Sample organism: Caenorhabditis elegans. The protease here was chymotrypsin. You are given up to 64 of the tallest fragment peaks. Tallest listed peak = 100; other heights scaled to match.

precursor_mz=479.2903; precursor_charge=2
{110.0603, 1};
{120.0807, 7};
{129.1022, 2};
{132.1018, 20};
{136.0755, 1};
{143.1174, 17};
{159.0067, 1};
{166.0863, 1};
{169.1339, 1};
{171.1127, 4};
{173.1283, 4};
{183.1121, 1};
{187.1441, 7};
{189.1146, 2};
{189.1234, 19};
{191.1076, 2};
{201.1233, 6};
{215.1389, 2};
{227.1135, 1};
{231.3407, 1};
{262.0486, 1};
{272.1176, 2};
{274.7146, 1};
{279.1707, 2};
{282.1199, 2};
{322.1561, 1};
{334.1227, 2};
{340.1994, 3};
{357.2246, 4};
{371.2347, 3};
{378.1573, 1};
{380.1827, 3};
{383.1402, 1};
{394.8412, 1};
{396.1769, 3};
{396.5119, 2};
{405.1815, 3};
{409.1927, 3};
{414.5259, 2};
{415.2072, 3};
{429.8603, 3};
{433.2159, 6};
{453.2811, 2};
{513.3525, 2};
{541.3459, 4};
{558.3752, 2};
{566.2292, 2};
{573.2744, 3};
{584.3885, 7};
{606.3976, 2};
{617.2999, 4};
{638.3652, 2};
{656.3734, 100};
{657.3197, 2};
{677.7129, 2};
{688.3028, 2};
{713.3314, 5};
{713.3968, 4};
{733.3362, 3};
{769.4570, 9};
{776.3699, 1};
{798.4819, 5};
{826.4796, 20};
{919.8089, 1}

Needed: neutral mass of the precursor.
Result 956.566 Da; calc: (m/z − 1.00728) × 2.

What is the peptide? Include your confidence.
SLRLADIGL
Probability correct: 0.99
Not ruled out: -

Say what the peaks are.
132.1018  y1
189.1234  y2
201.1233  b2
357.2246  b3
541.3459  b5
656.3734  b6
769.4570  b7
826.4796  b8
171.1127  y2-H2O
183.1121  b2-H2O
340.1994  b3-NH3
453.2811  b4-NH3
638.3652  b6-H2O
173.1283  a2
513.3525  a5
798.4819  a8

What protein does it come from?
Probable 3-hydroxyacyl-CoA dehydrogenase B0272.3 (B0272.3, P41938), residues 145 to 153.

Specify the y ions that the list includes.
y1 and y2.